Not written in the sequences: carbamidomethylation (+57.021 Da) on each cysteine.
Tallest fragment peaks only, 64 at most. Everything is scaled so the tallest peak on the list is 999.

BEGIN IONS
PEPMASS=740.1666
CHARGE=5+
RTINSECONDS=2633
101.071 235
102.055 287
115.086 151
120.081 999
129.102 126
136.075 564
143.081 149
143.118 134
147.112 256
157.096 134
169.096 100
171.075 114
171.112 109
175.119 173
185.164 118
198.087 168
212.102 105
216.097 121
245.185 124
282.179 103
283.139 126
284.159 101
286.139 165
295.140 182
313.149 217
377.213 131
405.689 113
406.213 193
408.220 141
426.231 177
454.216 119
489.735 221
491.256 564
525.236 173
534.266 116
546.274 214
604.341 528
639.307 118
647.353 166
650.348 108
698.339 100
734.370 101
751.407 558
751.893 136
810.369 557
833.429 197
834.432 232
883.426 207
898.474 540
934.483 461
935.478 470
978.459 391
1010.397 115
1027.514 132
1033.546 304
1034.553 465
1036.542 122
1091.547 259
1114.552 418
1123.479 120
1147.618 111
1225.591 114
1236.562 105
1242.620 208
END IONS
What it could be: {"VGEPGQAGNPALVSAYGTGLEGGTTGIQSEFFINTTR": 0.90}
Modifications: none
Chemical formula: C161H250N44O56
Calculated monoisotopic mass: 3695.8067 Da
Precursor mass error: -2.7 ppm
Backbone bonds with an ion: 15 of 36
Source protein: Filamin-B (FLNB, O75369)
Location: 2375-2411
Stretches of unproven order: V1-G2, P4-A7, G8-N9, P10-A11, V13-I27
Marked peaks:
175.119: y1
377.213: y3
491.256: y4
604.341: y5
751.407: y6
898.474: y7
1027.514: y8
1114.552: y9
1242.620: y10
157.096: b2
286.139: b3
639.307: b7
810.369: b9
978.459: b11
1091.547: b12
734.370: y6-NH3
1225.591: y10-NH3
698.339: y12-NH3 2+
129.102: a2
143.118: int. GL-CO
169.096: int. PA
171.112: int. GL
198.087: int. QS-H2O
212.102: int. NP
216.097: int. QS
282.179: int. PAL
283.139: int. PGQ
525.236: int. PGQAGN
101.071: immonium Q
102.055: immonium E
120.081: immonium F
136.075: immonium Y

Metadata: Biological source: Homo sapiens. Conditions of this sample: run type: fraction series; strain: HCCLM3; material: cells; health: hepatocellular carcinoma; method: Q Exactive, data-dependent LC-MS/MS. Tandem mass spectra were obtained by HCD.